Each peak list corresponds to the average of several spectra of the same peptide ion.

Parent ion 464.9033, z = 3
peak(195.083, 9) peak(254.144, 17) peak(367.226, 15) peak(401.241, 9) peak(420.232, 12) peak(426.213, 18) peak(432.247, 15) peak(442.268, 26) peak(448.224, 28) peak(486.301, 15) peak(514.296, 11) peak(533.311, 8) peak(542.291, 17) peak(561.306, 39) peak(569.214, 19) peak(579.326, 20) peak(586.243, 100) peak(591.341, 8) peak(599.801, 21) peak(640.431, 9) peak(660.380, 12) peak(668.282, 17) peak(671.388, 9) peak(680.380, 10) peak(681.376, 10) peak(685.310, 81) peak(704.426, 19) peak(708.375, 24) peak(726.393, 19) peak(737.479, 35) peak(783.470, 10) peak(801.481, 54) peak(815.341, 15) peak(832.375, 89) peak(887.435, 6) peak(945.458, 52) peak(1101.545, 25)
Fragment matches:
195.083	b2
254.144	int(PGV)
367.226	int(PGVL)
420.232	a5
426.213	y3
448.224	b5
514.296	int(PGVLF)
533.311	a6
561.306	b6
569.214	y4-17
586.243	y4
599.801	y10^2
668.282	y5-17
680.380	a7
685.310	y5
708.375	b7
832.375	y6
945.458	y7
1101.545	y9
Top hit: GHPGVLFVC[+57.0215]NHR (0.99)
PTMs: carbamidomethylation on C9 | Chemical formula: C61H93N21O15S | Theoretical neutral mass: 1391.6881 Da | Backbone bonds with an ion: 7 of 11

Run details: The material is from Zea mays. Precursor fragmentation: CID.